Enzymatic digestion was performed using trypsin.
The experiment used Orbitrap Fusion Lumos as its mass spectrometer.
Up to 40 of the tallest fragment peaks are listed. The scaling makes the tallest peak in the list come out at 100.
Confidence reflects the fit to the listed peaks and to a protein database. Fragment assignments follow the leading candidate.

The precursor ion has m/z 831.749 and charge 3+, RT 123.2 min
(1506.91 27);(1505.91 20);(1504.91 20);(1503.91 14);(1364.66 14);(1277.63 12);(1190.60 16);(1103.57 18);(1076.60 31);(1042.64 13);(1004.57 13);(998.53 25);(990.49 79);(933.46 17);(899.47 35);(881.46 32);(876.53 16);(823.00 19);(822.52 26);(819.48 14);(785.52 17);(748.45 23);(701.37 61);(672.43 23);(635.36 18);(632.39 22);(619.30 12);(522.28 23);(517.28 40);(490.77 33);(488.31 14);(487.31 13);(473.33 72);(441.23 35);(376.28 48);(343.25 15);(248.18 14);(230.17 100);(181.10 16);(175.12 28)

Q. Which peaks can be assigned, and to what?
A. {"y_1": 175.12, "y_5": 619.30, "y_8": 933.46, "y_9": 990.49, "y_10": 1103.57, "y_11": 1190.60, "y_12": 1277.63, "y_13": 1364.66, "b_3": 517.28, "b_5": 701.37, "b_7": 899.47, "b_8": 998.53, "b_7-H2O": 881.46, "tag ion": 230.17}

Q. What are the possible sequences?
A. [+229.1629]-SAEPSPTVMSSSLGSNLSELDR [99%]

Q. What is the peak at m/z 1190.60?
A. Assignment for m/z 1190.60: y_11, i.e. the last 11 residues (SLGSNLSELDR), charge 1+.

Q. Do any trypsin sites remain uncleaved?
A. No missed sites.